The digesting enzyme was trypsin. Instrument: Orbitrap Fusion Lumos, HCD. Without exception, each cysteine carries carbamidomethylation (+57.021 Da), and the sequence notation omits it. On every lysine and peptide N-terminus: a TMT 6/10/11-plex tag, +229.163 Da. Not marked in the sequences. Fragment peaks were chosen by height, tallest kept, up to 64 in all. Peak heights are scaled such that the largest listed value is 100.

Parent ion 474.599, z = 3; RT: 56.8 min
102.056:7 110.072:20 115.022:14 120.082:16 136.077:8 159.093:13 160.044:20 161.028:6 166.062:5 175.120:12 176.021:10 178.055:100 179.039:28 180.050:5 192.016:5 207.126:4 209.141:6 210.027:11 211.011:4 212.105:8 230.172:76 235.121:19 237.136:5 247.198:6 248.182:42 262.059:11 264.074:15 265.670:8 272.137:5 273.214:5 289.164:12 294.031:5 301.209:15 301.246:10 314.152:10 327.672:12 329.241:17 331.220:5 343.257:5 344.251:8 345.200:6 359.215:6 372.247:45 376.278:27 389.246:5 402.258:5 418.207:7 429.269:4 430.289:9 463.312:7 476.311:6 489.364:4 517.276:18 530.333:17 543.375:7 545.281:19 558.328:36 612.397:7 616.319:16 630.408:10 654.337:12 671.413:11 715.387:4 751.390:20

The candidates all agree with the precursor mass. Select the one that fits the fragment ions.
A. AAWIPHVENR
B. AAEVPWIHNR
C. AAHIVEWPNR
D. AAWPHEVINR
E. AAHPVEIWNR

A fits best.

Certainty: almost certain
Identified fragments:
mz,ion
230.172,tag ion
372.247,b2
558.328,b3
110.072,imm H
751.390,y6
517.276,y4
530.333,a3
301.209,b1
159.093,imm W
289.164,y2
327.672,y5++
175.120,y1
654.337,y5
671.413,b4
344.251,a2
102.056,imm E
418.207,y3
272.137,y2-NH3
273.214,a1